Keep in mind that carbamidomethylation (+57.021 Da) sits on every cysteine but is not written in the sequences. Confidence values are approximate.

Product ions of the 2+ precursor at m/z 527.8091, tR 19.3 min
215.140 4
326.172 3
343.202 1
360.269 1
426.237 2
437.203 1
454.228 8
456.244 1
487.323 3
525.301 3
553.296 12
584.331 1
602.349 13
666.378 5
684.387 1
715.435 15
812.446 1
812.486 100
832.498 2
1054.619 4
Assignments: y4 (487.323), y5 (602.349), y6 (715.435), y7 (812.486), y5-H2O (584.331), a2 (215.140), precursor (1054.619), internal PLD (326.172), internal PLDQ (454.228), internal LDQV (456.244), internal PLDQV (553.296), internal PLDQVL (666.378)
First choice: EIPLDQVLK (prob. 0.99)
Elemental formula: C48H83N11O15
Bond coverage: 4 of 8
Protein match: DNA topoisomerase (Amuc_0898, B2UQJ6)
Species: Akkermansia muciniphila

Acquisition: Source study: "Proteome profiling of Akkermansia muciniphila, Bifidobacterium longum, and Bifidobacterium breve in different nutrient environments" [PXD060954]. Taxonomy: Akkermansia muciniphila ATCC BAA-835. Conditions of this sample: strain: ATCC BAA-835; treatment: monoculture; medium: BHI base medium; material: cell pellet; time: 24 h. Proteins were digested with trypsin. The mass spectrometer used for acquisition was timsTOF Pro.